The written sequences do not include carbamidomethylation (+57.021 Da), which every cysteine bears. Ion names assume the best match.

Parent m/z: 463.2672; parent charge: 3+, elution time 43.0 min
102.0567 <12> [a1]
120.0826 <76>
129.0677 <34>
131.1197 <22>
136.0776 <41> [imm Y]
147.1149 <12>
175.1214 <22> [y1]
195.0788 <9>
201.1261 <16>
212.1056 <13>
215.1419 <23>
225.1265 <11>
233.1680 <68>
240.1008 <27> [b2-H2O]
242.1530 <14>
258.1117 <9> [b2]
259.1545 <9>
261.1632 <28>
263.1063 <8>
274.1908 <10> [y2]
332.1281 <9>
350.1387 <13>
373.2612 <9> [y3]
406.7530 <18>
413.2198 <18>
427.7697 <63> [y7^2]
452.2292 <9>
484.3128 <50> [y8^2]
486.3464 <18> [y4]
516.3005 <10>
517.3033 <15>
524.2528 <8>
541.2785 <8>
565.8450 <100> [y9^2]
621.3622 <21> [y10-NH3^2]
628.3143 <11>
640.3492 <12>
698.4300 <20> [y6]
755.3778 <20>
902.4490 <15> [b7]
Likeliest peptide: EQYIRPDLVVR (prob. 99%)
PTMs: none; Molecular formula: C62H102N18O18; Calculated mass: 1386.7619 Da; Mass error: +12.8 ppm; Bonds covered: 8 of 10; Source protein: RNA polymerase factor sigma-54 (rpoN, A0AAW9K617); Position in protein: 238-248; Organism: Carnobacterium maltaromaticum
Likely co-fragmented peptide: LQELFDVQHEK/3 at m/z 462.58, with y1 147.11, b2 242.15, y3 413.22, y4 541.28, y5 640.35, y6 755.38

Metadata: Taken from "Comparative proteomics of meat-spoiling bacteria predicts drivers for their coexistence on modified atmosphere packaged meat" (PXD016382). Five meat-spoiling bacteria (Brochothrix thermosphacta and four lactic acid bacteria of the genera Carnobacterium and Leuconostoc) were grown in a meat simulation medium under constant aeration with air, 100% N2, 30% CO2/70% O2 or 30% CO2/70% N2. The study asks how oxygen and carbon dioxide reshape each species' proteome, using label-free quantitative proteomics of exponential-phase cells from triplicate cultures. Conditions of this sample: material: bacterial cells; medium: meat simulation medium; time: exponential growth phase. Digestion was done with trypsin. The measurements used Q Exactive HF-X as the mass spectrometer and HCD for fragmentation.